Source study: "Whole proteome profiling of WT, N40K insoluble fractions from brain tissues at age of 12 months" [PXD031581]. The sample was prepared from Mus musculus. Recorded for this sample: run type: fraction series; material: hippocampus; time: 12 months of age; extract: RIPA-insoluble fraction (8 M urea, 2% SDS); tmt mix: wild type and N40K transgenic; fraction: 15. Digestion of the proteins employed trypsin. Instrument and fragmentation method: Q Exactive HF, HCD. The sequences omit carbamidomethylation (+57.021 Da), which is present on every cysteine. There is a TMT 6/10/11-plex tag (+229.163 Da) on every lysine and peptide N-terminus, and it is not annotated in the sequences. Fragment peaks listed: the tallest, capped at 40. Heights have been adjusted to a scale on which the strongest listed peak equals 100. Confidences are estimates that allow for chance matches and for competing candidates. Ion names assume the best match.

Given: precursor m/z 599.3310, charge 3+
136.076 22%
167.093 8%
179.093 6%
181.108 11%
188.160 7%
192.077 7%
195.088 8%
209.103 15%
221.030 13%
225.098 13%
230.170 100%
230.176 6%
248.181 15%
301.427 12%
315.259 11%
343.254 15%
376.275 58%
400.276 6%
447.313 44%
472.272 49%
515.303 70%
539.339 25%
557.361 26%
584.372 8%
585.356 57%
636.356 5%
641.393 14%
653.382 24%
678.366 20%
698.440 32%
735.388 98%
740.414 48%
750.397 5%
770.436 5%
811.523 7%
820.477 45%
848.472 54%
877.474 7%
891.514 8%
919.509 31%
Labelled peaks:
376.275	y1+
539.339	y2+
653.382	y3+
740.414	y4+
877.474	y5+
343.254	b1+
400.276	b2+
515.303	b3+
678.366	b4+
735.388	b5+
848.472	b6+
919.509	b7+
636.356	y3-NH3+
315.259	a1+
820.477	a6+
891.514	a7+
181.108	internal AH-CO
209.103	internal AH
225.098	internal HS
136.076	immonium Y
230.170	tag ion
Potential peptides:
1) IGDYGLAHSNYK [99%]
PTMs: only the fixed ones | Backbone bonds with an ion: 11 of 11 | Protein match: Serine/threonine-protein kinase LMTK3 (Lmtk3, Q5XJV6) | Position in protein: 282-293 | Organism: Mus musculus